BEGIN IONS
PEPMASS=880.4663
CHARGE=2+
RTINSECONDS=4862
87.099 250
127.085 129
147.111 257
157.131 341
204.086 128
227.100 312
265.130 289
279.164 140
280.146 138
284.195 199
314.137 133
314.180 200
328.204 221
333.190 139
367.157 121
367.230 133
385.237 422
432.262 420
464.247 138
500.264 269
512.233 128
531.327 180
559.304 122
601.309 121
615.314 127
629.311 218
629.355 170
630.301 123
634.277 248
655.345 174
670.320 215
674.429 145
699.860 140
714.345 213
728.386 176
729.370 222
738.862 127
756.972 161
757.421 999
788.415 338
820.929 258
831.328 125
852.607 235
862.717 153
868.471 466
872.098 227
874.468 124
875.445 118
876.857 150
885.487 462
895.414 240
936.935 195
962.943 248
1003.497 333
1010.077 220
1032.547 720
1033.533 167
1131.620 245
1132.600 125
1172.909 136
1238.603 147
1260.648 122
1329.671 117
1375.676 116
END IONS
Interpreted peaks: 147.111 is y1 | 333.190 is y2 | 432.262 is y3 | 531.327 is y4 | 757.421 is y6 | 885.487 is y7 | 1032.547 is y8 | 1131.620 is y9 | 1260.648 is y10 | 1375.676 is y11 | 738.862 is y12^2 | 788.415 is y13^2 | 284.195 is b3 | 385.237 is b4 | 500.264 is b5 | 629.311 is b6 | 728.386 is b7 | 875.445 is b8 | 1003.497 is b9 | 868.471 is y7-NH3 | 367.230 is b4-H2O | 157.131 is a2 | 227.100 is internal-PE
Best hit: ALVTDEVFQPEVVWK
Assignment confidence: confident, 99%
Matched intensity: 50%
Backbone bonds with an ion: 12 of 14
From protein: 2-isopropylmalate synthase (L484_024708, W9R4M5)
Residues: 481-495
Neutral mass: 1758.918 Da

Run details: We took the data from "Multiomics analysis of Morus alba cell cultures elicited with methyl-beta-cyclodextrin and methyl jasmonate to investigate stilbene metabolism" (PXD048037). The sample originates from Morus alba. Sample conditions: material: suspension culture cells; extract: total protein, phenol extraction, tryptic digest; time: 72 h. The proteins underwent trypsin digestion. Fragment spectra were generated by CID and measured on 6550 iFunnel Q-TOF LC/MS.